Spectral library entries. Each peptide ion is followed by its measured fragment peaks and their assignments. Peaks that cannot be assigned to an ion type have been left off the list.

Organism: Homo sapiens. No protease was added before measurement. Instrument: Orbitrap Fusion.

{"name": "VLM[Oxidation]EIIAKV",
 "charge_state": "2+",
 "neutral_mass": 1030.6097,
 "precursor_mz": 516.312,
 "peakList": [[84.0443, 56, "imm(E-H2O)"], [84.0807, 54, "imm(K-NH3)"], [86.0961, 405, "imm(L/I)"], [102.0547, 39, "imm(E)"], [118.0861, 15, "y1"], [185.1649, 114, "a2"], [213.1596, 57, "b2"], [246.1815, 44, "y2"], [317.2185, 25, "y3"], [360.1951, 18, "b3"], [430.3025, 38, "y4"], [466.7770, 22, "y8²⁺"], [489.2386, 16, "b4"], [543.3876, 17, "y5"], [602.3224, 17, "b5"], [672.4301, 43, "y6"], [786.4425, 37, "b7"], [819.4609, 162, "y7"], [914.5350, 114, "b8"], [932.5410, 15, "y8"], [1031.6157, 1000, "precursor"]]}
Conf.: 99%